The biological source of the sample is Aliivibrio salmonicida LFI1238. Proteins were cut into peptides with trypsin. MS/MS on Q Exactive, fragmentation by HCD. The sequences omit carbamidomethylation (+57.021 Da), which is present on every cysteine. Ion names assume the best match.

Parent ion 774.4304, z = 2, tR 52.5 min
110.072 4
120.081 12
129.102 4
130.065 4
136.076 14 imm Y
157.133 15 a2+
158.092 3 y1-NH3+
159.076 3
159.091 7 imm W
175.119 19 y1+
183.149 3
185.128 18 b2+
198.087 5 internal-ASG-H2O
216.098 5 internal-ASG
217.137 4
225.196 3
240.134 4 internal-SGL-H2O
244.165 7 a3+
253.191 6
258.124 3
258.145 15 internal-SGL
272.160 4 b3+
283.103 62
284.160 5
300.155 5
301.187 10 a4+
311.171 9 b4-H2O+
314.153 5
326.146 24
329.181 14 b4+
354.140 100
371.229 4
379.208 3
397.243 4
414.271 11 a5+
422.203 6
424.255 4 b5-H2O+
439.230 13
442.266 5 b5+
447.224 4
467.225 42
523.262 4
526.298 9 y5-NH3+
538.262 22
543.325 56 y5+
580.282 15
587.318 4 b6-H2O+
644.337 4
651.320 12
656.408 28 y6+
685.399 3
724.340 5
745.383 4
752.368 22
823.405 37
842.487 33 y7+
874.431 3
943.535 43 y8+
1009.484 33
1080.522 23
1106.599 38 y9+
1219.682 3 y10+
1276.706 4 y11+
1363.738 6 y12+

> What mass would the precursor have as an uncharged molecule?
1546.846 Da, calculated as (m/z − 1.00728) × 2.

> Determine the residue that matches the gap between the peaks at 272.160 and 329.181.
The spacing comes out at 57.021. That corresponds to glycine (G), residue mass 57.021.

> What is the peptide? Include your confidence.
LASGLYTWLPTGLR
Estimated probability: 99%

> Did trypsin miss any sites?
None present.